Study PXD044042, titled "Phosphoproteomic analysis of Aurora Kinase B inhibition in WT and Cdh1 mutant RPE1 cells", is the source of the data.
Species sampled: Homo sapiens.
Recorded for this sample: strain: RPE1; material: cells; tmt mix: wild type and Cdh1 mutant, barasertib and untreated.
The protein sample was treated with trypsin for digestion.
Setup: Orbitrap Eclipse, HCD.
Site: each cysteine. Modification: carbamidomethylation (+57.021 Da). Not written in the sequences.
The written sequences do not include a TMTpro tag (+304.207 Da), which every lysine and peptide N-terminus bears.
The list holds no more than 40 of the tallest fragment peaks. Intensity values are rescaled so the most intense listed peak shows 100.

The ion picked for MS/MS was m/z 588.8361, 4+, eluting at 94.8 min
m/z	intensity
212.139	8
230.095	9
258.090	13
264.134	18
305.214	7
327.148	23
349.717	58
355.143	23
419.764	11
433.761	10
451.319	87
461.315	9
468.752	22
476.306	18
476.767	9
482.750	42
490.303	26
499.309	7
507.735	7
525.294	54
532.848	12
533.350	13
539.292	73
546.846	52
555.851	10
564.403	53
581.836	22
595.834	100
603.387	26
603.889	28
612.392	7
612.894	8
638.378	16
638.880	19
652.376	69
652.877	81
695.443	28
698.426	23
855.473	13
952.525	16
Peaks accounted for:
451.32: y1 +K
564.40: y2 +L
695.44: y3 +M
855.47: y4 +C
952.53: y5 +P
476.77: y5++
525.29: y6++ +P
581.84: y7++ +L
638.38: y8++ +L
461.32: b1 +R
482.75: b6++
539.29: b7++ +L
595.83: b8++ +L
652.38: b9++ +L
698.43: b4-H3PO4
349.72: b4-H3PO4++
433.76: b6-H3PO4++
490.30: b7-H3PO4++
546.85: b8-H3PO4++
603.39: b9-H3PO4++
230.10: int(PC-CO)
258.09: int(PC)
355.14: int(PPC)
305.21: whole tag
603.89: b9-H3PO4++ M+1
638.88: y8++ M+1
652.88: b9++ M+1
Proposed peptide: RPAS(ph)PALLLPPCMLK (very strong, 99%)
Modified residues: phosphorylation on S4; Molecular formula: C91[13C]14H181N22[15N]4O27PS2; Monoisotopic mass: 2351.3120 Da; Precursor mass error: +1.4 ppm; Intensity explained: 85%; From protein: Transcription factor IIIB 50 kDa subunit (BRF2, Q9HAW0); Location: 350-364; Organism: Homo sapiens